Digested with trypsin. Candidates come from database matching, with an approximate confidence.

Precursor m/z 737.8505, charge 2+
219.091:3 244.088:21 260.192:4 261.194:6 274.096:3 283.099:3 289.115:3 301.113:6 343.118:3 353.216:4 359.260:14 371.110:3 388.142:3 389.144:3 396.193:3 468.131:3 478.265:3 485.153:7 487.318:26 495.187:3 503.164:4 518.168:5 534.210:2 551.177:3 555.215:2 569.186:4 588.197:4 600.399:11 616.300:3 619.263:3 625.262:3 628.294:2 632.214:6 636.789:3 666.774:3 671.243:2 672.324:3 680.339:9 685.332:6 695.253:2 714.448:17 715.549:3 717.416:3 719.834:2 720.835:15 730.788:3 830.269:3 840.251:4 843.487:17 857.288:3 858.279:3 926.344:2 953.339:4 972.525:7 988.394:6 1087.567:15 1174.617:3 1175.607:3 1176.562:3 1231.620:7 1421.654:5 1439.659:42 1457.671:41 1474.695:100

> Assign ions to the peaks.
[(244.088, "b2"), (260.192, "y2"), (283.099, "b3-H2O"), (301.113, "b3"), (359.260, "y3"), (371.110, "b4-NH3"), (388.142, "b4"), (478.265, "y8-NH3++"), (485.153, "b5-H2O"), (487.318, "y4"), (503.164, "b5"), (600.399, "y5"), (616.300, "y11++"), (632.214, "b6"), (680.339, "y12++"), (714.448, "y6"), (843.487, "y7"), (857.288, "b8-H2O"), (858.279, "b8-NH3"), (972.525, "y8"), (988.394, "b9"), (1087.567, "y9"), (1174.617, "y10"), (1231.620, "y11"), (1474.695, "precursor")]

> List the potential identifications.
- DQGSDEENIQVLK 99%